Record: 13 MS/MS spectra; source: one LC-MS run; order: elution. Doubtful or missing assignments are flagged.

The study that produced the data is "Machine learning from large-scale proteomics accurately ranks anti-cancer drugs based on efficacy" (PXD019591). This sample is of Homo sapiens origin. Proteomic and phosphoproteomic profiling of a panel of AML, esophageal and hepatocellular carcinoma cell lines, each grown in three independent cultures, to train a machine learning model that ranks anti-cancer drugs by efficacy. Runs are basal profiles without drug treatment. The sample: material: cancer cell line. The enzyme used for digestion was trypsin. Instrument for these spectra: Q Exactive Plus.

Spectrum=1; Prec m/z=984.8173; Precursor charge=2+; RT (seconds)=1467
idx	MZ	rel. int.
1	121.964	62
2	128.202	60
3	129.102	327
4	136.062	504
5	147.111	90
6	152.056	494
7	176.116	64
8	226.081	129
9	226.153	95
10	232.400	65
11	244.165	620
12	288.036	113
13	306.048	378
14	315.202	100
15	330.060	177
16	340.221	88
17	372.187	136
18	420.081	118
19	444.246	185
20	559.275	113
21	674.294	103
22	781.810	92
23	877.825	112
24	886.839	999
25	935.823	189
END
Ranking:
- KQDS(ph)S(ph)DEDDDDDEAPK - 0.90
Assigned peaks: 129.102 (y1-H2O+), 147.111 (y1+), 226.153 (y2-H2O+), 244.165 (y2+), 315.202 (y3+), 372.187 (b3+), 444.246 (y4+), 559.275 (y5+), 674.294 (y6+), 935.823 (precursor-H3PO4++)

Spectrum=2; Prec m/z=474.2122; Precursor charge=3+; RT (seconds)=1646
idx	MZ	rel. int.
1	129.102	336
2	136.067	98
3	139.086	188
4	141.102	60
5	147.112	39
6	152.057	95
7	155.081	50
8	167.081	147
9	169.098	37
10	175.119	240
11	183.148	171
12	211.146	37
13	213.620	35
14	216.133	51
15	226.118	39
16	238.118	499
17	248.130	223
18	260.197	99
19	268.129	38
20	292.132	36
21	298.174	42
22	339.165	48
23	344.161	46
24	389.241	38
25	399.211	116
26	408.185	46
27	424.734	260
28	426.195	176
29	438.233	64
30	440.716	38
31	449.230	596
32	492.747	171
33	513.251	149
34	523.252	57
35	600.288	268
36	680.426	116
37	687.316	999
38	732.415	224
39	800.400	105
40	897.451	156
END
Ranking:
- S(ph)PATSPISSNSHR - 0.99
Assigned peaks: 141.102 (internal-PA-CO), 167.081 (b2-H3PO4+), 169.098 (internal-PA), 175.119 (y1+), 183.148 (internal-PI-CO), 211.146 (internal-PI), 238.118 (b3-H3PO4+), 292.132 (y5-NH3++), 298.174 (internal-SPI), 339.165 (b4-H3PO4+), 344.161 (y6++), 399.211 (y3+), 426.195 (b5-H3PO4+), 440.716 (y8-NH3++), 449.230 (y8++), 492.747 (y9++), 513.251 (y4+), 523.252 (b6-H3PO4+), 600.288 (y5+), 687.316 (y6+), 800.400 (y7+), 897.451 (y8+)

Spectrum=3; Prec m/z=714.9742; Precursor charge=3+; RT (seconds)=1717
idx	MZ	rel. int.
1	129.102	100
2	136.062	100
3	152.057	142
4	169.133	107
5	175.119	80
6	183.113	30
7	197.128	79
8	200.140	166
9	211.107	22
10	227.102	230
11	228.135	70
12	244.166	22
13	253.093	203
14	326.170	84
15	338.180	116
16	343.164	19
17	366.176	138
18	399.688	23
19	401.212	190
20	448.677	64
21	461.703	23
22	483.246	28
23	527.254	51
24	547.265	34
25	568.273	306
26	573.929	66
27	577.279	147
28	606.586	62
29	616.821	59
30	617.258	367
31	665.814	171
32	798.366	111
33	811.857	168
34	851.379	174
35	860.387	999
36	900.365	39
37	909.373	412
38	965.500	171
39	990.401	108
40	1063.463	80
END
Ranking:
- VPEPPSSHSQGSGPSSGS(ph)PER - 0.80
Assigned peaks: 169.133 (a2+), 175.119 (y1+), 197.128 (b2+), 227.102 (internal-PE), 326.170 (b3+), 399.688 (y8-H3PO4++), 401.212 (y3+), 448.677 (y8++), 527.254 (y5-H3PO4+), 606.586 (y18+++), 798.366 (y8-H3PO4+), 811.857 (y17-H3PO4++), 860.387 (y18-H3PO4++), 900.365 (y18-H2O++), 909.373 (y18++)

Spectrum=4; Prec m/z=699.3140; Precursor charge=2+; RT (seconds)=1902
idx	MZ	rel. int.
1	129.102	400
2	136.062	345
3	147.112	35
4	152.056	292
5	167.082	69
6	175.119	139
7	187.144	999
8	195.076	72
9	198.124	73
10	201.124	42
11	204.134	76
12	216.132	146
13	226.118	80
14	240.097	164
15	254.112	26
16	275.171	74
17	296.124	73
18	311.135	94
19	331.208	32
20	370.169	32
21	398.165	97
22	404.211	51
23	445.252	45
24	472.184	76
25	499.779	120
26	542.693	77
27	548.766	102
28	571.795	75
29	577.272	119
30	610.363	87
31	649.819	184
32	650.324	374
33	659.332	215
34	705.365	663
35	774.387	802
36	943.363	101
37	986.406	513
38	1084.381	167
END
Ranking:
- (pyro)-QQASKS(ph)PYNGVR - 0.99
Assigned peaks: 175.119 (y1+), 240.097 (b2+), 311.135 (b3+), 331.208 (y3+), 370.169 (a4+), 398.165 (b4+), 445.252 (y4+), 650.324 (precursor-H3PO4++), 705.365 (y6+), 774.387 (y7-H3PO4+)

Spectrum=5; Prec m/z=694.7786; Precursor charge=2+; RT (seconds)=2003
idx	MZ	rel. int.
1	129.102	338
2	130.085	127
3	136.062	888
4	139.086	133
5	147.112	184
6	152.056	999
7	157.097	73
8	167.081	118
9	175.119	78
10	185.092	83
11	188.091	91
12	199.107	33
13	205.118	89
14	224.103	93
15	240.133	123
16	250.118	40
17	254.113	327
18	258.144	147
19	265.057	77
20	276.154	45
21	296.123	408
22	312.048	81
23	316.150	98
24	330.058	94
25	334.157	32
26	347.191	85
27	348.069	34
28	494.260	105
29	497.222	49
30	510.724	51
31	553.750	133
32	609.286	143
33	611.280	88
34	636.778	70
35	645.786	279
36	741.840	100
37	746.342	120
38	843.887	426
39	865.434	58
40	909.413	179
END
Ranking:
- S(ph)PSQYHDFAEK - 0.80
- SPS(ph)QYHDFAEK - 0.20
The site of the modification is ambiguous.
Assigned peaks, taking the likeliest candidate: 129.102 (y1-H2O+), 130.085 (y1-NH3+), 147.112 (y1+), 167.081 (b2-H3PO4+), 254.113 (b3-H3PO4+), 258.144 (y2-H2O+), 265.057 (b2+), 276.154 (y2+), 347.191 (y3+), 494.260 (y4+), 510.724 (y8-NH3++), 553.750 (y9-H2O++), 609.286 (y5+), 611.280 (y10++), 645.786 (precursor-H3PO4++), 746.342 (y6+), 909.413 (y7+)

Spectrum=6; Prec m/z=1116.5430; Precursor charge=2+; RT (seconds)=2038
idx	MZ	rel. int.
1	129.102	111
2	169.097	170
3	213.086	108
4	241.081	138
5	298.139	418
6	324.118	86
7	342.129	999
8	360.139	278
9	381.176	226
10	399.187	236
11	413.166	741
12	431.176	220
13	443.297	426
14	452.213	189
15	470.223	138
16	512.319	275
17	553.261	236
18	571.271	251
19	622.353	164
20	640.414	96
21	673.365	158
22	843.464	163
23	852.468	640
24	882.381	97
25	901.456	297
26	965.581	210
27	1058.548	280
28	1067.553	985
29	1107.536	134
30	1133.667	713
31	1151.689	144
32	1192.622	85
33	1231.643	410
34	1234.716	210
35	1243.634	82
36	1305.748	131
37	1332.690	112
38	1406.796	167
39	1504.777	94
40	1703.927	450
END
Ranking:
- (ac)-SETAPAETATPAPVEKS(ph)PAKK - 0.99
Assigned peaks: 129.102 (y1-H2O+), 169.097 (internal-AP), 241.081 (b2-H2O+), 298.139 (internal-PAE), 342.129 (b3-H2O+), 360.139 (b3+), 399.187 (internal-ETAP), 413.166 (b4-H2O+), 431.176 (b4+), 443.297 (y4+), 470.223 (internal-PAETA), 512.319 (y5-H3PO4+), 571.271 (internal-PAETAT), 622.353 (internal-PAPVEK), 640.414 (y6-H3PO4+), 852.468 (y17-H3PO4++), 882.381 (b9-H2O+), 901.456 (y17++), 965.581 (y9-H3PO4+), 1067.553 (precursor-H3PO4++), 1107.536 (precursor-H2O++), 1133.667 (y11-H3PO4+), 1231.643 (y11+), 1234.716 (y12-H3PO4+), 1305.748 (y13-H3PO4+), 1332.690 (y12+), 1406.796 (y14-H3PO4+), 1504.777 (y14+), 1703.927 (y17-H3PO4+)

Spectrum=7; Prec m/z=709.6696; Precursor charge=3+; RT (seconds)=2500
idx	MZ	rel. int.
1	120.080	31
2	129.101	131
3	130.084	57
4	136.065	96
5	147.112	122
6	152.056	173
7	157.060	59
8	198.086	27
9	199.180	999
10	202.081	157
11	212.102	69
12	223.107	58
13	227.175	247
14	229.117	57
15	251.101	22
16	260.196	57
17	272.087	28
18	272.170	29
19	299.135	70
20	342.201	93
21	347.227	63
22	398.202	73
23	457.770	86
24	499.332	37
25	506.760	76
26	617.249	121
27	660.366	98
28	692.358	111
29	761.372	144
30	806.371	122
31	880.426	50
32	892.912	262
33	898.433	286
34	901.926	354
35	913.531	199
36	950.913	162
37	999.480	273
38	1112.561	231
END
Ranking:
- LIDSSGSASVLTHS(ph)SSGNSLK - 0.75
- LIDSSGSASVLTHSS(ph)SGNSLK - 0.10
- LIDSSGSASVLTHSSS(ph)GNSLK - 0.10
The site of the modification is ambiguous.
Assigned peaks, taking the likeliest candidate: 129.101 (y1-H2O+), 130.084 (y1-NH3+), 147.112 (y1+), 199.180 (a2+), 202.081 (internal-NS), 227.175 (b2+), 229.117 (internal-ID), 260.196 (y2+), 342.201 (b3+), 347.227 (y3+), 692.358 (y7+), 761.372 (y8-H3PO4+), 806.371 (y16++), 898.433 (y9-H3PO4+), 901.926 (y19-H3PO4++), 950.913 (y19++), 999.480 (y10-H3PO4+), 1112.561 (y11-H3PO4+)

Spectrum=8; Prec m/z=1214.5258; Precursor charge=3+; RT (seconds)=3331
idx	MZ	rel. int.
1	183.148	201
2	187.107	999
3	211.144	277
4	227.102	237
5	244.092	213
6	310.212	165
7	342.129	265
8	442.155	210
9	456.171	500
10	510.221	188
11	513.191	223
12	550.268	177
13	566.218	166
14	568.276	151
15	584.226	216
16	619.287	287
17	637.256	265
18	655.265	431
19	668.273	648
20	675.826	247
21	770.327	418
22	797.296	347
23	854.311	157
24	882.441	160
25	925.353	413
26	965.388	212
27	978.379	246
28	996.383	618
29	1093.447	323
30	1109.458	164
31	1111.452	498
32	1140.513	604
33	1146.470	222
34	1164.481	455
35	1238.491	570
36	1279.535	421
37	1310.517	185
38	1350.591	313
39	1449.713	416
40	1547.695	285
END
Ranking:
- SGSGPS(ph)LKGEEEPLVASEDGAVDAPAPDEPEGGDGAAP - 0.40
- SGS(ph)GPSLKGEEEPLVASEDGAVDAPAPDEPEGGDGAAP - 0.30
- S(ph)GSGPSLKGEEEPLVASEDGAVDAPAPDEPEGGDGAAP - 0.20
The site of the modification is ambiguous.
Assigned peaks, taking the likeliest candidate: 183.148 (internal-PL-CO), 187.107 (y2+), 211.144 (internal-PL), 227.102 (internal-EP), 244.092 (internal-DGA), 310.212 (internal-PLV), 342.129 (internal-PDE), 456.171 (internal-PEGGD), 510.221 (internal-PAPDE), 513.191 (internal-PEGGDG), 568.276 (b7-H3PO4+), 619.287 (b13-H3PO4++), 655.265 (y8-H2O+), 668.273 (b13++), 675.826 (b14-H3PO4++), 770.327 (y9+), 882.441 (b10-H3PO4+), 996.383 (y11-H2O+), 1093.447 (y12-H2O+), 1109.458 (b11+), 1111.452 (y12+), 1140.513 (b12-H3PO4+), 1164.481 (y13-H2O+), 1238.491 (b12+), 1279.535 (y14+), 1350.591 (y15+), 1449.713 (b15-H3PO4+), 1547.695 (b15+)

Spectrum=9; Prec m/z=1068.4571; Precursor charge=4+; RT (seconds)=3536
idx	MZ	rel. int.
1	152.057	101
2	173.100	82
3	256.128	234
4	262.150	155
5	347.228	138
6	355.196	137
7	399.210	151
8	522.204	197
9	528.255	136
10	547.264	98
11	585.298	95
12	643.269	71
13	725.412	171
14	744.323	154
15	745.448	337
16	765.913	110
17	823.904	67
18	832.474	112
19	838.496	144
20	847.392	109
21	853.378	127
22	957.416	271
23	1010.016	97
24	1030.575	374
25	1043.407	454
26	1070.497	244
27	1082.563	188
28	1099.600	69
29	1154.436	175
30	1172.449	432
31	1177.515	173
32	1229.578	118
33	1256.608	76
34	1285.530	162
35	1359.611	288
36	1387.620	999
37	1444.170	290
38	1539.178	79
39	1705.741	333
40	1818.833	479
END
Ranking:
- RPTLAWLEDSSSC(cam)SDIPKLEGDSDDLLEDS(ph)DSEEHSR - 0.90
Assigned peaks: 262.150 (y2+), 399.210 (y3+), 522.204 (y9-H3PO4++), 528.255 (y4+), 585.298 (b10++), 643.269 (y11-H3PO4++), 725.412 (b6+), 744.323 (y6+), 838.496 (b7+), 853.378 (b15++), 1043.407 (y9-H3PO4+), 1082.563 (b9+), 1172.449 (y10-H3PO4+), 1229.578 (b22++), 1256.608 (b11+), 1285.530 (y11-H3PO4+), 1705.741 (b15+), 1818.833 (b16+)

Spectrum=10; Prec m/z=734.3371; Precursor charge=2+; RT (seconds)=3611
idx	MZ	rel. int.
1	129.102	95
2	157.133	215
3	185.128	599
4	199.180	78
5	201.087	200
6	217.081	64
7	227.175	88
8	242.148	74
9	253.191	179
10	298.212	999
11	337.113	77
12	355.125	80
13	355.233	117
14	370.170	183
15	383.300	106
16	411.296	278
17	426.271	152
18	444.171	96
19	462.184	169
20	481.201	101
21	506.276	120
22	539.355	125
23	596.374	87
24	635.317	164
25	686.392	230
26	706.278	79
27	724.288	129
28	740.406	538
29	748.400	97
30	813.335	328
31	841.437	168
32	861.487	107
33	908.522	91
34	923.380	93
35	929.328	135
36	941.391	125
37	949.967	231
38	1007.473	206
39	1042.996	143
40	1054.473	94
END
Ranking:
- ALLLQGPSQSS(ph)SEA - 0.40
- ALLLQGPSQS(ph)SSEA - 0.25
- ALLLQGPSQSSS(ph)EA - 0.20
The site of the modification is ambiguous.
Assigned peaks, taking the likeliest candidate: 157.133 (a2+), 185.128 (b2+), 199.180 (internal-LL-CO), 201.087 (y2-H2O+), 217.081 (internal-SE), 227.175 (internal-LL), 242.148 (internal-LQ), 298.212 (b3+), 355.233 (internal-LLQ), 370.170 (internal-QGPS), 383.300 (a4+), 411.296 (b4+), 462.184 (y5-H3PO4+), 539.355 (b5+), 596.374 (b6+), 908.522 (b9+), 929.328 (y9+)

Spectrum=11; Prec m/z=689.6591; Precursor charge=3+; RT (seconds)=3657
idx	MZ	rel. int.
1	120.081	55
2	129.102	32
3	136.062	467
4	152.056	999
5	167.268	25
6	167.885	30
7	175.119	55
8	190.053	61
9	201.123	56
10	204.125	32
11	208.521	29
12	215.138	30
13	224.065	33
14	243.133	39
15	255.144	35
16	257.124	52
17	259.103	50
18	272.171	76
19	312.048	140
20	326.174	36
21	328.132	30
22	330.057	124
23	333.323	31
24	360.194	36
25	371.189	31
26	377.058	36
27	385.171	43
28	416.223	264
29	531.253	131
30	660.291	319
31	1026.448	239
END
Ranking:
- QQLETLVLS(ph)SDLEDGSPR - 0.40
- QQLETLVLSS(ph)DLEDGSPR - 0.35
- QQLET(ph)LVLSSDLEDGSPR - 0.15
The site of the modification is ambiguous.
Assigned peaks, taking the likeliest candidate: 175.119 (y1+), 255.144 (y2-NH3+), 257.124 (b2+), 272.171 (y2+), 371.189 (internal-QLE), 416.223 (y4+), 531.253 (y5+), 660.291 (y6+)

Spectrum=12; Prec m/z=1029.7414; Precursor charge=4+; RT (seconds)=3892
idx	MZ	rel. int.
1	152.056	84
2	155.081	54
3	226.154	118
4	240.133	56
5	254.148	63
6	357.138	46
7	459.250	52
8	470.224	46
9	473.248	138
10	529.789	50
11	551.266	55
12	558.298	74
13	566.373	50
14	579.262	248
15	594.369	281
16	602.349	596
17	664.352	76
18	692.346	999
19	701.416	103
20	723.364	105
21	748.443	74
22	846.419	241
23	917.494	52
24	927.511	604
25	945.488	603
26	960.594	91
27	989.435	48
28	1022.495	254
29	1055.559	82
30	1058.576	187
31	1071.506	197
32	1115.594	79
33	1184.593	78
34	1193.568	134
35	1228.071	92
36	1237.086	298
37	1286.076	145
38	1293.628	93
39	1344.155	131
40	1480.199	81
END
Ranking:
- RAS(ph)AILPGVLGSETLSNEVFQES(ph)EEEKQPEVPSSLAK - 0.85
Assigned peaks: 155.081 (internal-PG), 254.148 (internal-PGV), 473.248 (b9++), 529.789 (b10++), 551.266 (a5+), 558.298 (b11++), 579.262 (b5+), 594.369 (b6-H3PO4+), 602.349 (y6+), 664.352 (a6+), 692.346 (b6+), 701.416 (y7+), 748.443 (b8-H3PO4+), 846.419 (b8+), 917.494 (a9+), 927.511 (y9+), 945.488 (b9+), 960.594 (b10-H3PO4+), 989.435 (y17-NH3++), 1022.495 (y18-H3PO4++), 1055.559 (y10+), 1058.576 (b10+), 1115.594 (b11+), 1193.568 (y21-H3PO4++), 1237.086 (y22-H3PO4++), 1286.076 (y22++), 1293.628 (y23-H3PO4++), 1344.155 (y24-H3PO4++)

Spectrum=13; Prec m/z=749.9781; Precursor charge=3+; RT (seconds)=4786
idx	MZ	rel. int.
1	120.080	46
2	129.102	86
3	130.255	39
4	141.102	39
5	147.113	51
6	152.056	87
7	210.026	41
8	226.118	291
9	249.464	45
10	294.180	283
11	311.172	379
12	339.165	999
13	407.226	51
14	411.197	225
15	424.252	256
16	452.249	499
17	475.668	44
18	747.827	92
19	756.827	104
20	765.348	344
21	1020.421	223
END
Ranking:
- (pyro)-QNLLAPQNAVS(ph)S(ph)EETNDFK - 0.25
- (pyro)-QNLLAPQNAVS(ph)SEET(ph)NDFK - 0.20
- (pyro)-QNLLAPQNAVSS(ph)EET(ph)NDFK - 0.15
The site of the modification is ambiguous.
Assigned peaks, taking the likeliest candidate: 120.080 (immonium F), 129.102 (y1-H2O+), 147.113 (y1+), 226.118 (internal-PQ), 294.180 (y2+), 311.172 (a3+), 339.165 (b3+), 411.197 (internal-APQN), 424.252 (a4+), 452.249 (b4+)